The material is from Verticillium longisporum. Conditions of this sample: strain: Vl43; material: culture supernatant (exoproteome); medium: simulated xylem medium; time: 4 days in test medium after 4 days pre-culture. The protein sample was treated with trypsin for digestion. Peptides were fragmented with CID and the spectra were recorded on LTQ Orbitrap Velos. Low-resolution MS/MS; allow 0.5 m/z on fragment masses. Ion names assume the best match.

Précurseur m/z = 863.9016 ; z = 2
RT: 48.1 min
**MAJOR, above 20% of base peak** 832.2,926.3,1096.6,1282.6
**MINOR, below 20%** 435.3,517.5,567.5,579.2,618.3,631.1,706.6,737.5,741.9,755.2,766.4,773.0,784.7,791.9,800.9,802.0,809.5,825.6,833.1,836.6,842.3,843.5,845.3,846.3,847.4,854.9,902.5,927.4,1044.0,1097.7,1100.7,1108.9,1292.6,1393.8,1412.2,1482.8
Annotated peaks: 435.3 -> y(3) +FLR; 825.6 -> y(6) +M(ox)QD; 926.3 -> y(7) +T; 1096.6 -> y(9) +GI; 1282.6 -> y(10) +W; 706.6 -> y(11) 2+ +E; 1482.8 -> y(12) +A; 741.9 -> y(12) 2+; 631.1 -> b(5); 902.5 -> b(8) +GIT; 1292.6 -> b(11) +M(ox)QD; 1393.8 -> y(11)-H2O; 854.9 -> precursor-H2O 2+; 927.4 -> y(7) isotope; 1097.7 -> y(9) isotope
Peptide: M(ox)PAEWGITM(ox)QDFLR (prob. 99%)
Modified residues: oxidation on M1 and oxidation on M9 | Formula: C76H115N19O23S2 | Monoisotopic mass: 1725.7855 Da | Error: +1.8 ppm | Intensity explained: 39% | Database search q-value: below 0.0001 | Observed mass: 1725.789 Da